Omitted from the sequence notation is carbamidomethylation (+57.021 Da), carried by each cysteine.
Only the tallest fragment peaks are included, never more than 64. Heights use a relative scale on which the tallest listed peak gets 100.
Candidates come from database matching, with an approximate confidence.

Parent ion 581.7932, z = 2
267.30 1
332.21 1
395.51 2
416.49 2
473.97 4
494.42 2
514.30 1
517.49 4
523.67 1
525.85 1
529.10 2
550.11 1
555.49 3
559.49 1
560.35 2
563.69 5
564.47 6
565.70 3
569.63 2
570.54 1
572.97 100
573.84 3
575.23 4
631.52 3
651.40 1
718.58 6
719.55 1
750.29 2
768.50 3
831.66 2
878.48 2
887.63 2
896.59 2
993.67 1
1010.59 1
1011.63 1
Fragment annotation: 267.30 y2+ +NK[+6.0201] | 494.42 y4+ +VQ | 631.52 y5+ +H | 718.58 y6+ +S | 416.49 y7++ +L | 473.97 y8++ +D | 517.49 y9++ +S | 768.50 b7+ | 896.59 b8+ +Q | 1010.59 b9+ +N | 572.97 prec-H2O++ | 719.55 y6+ M+1
Best candidate: ESDLSHVQNK[+6.0201]
Confidence: 0.99
Modifications: a heavy SILAC label on K10
Molecular formula: C41[13C]6H77N15O19
Monoisotopic mass: 1161.5721 Da
Mass error: -0.3 ppm
Protein match: Heterogeneous nuclear ribonucleoprotein R (HNRNPR, O43390)
Order not fixed by the main ion series: none

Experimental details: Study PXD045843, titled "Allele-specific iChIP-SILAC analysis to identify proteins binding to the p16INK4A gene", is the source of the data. The sample is from Homo sapiens. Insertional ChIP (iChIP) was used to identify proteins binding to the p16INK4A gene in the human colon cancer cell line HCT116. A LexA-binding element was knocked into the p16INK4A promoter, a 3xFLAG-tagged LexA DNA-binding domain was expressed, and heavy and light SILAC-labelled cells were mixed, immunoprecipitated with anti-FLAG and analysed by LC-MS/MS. Protein cleavage by trypsin. Mass spectrometer LTQ Orbitrap Velos, fragmentation CID. MS2 resolution: low (0.5 m/z tolerance).